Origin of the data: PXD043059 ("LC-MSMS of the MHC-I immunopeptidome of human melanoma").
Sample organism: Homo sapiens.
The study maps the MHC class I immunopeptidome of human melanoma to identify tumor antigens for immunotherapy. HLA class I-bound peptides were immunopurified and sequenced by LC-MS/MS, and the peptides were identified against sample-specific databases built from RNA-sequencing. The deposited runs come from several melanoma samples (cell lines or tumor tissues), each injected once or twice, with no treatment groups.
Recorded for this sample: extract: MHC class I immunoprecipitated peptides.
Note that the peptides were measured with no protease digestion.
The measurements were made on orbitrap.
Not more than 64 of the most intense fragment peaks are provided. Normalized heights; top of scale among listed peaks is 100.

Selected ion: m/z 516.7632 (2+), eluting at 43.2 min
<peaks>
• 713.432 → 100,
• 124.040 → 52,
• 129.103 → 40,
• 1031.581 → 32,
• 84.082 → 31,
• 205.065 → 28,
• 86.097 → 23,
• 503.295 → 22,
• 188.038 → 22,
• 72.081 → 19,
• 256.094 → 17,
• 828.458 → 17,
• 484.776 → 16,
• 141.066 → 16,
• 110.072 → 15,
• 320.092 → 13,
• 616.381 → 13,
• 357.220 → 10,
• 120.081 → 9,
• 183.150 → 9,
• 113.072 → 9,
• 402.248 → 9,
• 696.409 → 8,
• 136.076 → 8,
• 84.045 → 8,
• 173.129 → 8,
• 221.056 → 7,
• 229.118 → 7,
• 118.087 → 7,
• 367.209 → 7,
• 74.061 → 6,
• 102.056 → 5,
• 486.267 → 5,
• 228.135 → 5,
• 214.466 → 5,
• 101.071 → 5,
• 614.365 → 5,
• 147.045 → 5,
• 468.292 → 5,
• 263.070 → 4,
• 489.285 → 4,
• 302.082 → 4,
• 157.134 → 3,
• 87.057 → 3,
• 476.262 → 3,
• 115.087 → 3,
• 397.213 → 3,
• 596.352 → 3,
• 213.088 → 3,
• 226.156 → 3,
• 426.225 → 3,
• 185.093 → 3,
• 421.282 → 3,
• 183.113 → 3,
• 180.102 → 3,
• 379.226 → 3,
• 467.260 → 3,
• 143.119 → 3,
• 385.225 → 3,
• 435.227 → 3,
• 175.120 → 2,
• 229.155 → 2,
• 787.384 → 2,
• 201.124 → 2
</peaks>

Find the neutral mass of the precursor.
1031.512 Da, i.e. (m/z − 1.00728) × 2.

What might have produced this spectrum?
GM(+15.99)DPITRQV
Match probability: 0.99

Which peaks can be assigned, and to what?
713.432 [y6], 205.065 [b2], 86.097 [immonium L/I], 503.295 [y4], 72.081 [immonium V], 256.094 [b3-CH4SO], 828.458 [y7], 141.066 [b2-CH4SO], 320.092 [b3], 616.381 [y5], 357.220 [y6++], 402.248 [y3], 696.409 [y6-NH3], 84.045 [immonium Q-NH3], 229.118 [y2-NH3], 118.087 [y1], 74.061 [immonium T], 486.267 [y4-NH3], 228.135 [y2-H2O], 101.071 [immonium Q], 468.292 [internal-PITR], 263.070 [internal-M(+15.99)D], 302.082 [b3-H2O], 596.352 [internal-PITRQ], 213.088 [internal-DP], 185.093 [internal-DP-CO], 385.225 [y3-NH3], 787.384 [b7]

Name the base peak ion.
m/z: 713.432 | Ion: y6 | Description: the last 6 residues (PITRQV), charge 1+

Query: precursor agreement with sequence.
Since the calculated m/z is 516.7608, the error works out to +4.7 ppm.